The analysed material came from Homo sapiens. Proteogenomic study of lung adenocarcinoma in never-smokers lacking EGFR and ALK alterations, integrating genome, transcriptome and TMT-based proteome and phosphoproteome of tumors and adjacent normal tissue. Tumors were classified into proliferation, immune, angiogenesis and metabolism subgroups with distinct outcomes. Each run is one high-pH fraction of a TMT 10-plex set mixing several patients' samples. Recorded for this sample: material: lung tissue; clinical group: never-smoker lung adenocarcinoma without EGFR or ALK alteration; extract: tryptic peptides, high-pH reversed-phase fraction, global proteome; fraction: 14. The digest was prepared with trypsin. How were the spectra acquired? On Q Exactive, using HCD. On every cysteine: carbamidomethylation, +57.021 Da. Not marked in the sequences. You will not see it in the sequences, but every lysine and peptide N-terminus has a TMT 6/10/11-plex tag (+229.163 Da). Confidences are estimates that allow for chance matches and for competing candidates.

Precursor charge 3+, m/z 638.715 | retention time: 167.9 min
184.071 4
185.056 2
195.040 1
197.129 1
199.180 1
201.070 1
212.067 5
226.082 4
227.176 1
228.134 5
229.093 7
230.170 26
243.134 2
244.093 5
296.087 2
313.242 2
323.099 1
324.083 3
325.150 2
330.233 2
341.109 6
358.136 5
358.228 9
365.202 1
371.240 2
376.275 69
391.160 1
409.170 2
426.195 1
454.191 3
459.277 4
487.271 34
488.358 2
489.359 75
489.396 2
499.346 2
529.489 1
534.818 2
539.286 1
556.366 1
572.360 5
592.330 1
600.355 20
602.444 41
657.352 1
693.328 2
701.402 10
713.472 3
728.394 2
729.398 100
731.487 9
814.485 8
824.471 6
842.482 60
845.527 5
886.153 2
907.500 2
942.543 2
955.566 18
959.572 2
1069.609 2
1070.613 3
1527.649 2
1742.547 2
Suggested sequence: QELELLNNELLK
Est. probability: 99%
Next best: nothing close
Modifications: only the fixed ones | Formula: C80[13C]8H150N18[15N]2O26 | Theoretical neutral mass: 1913.1239 Da | Explained intensity: 89% | Backbone bonds with an ion: 11 of 11 | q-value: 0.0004 | Protein's organism: Homo sapiens | Neutral mass: 1913.123 Da
Fragment ions: 199.180 [internal LL-CO], 226.082 [internal NE-H2O], 227.176 [internal LL], 228.134 [internal LN], 229.093 [internal NN], 230.170 [intact tag], 243.134 [internal EL], 244.093 [internal NE], 330.233 [a1], 358.136 [internal NNE], 358.228 [b1], 376.275 [y1], 459.277 [a2], 487.271 [b2], 489.359 [y2], 572.360 [a3], 600.355 [b3], 602.444 [y3], 701.402 [a4], 713.472 [y4-H2O], 729.398 [b4], 731.487 [y4], 814.485 [a5], 824.471 [b5-H2O], 842.482 [b5], 845.527 [y5], 942.543 [y6-NH3], 955.566 [b6], 959.572 [y6], 1069.609 [b7], 1070.613 [b7 13C]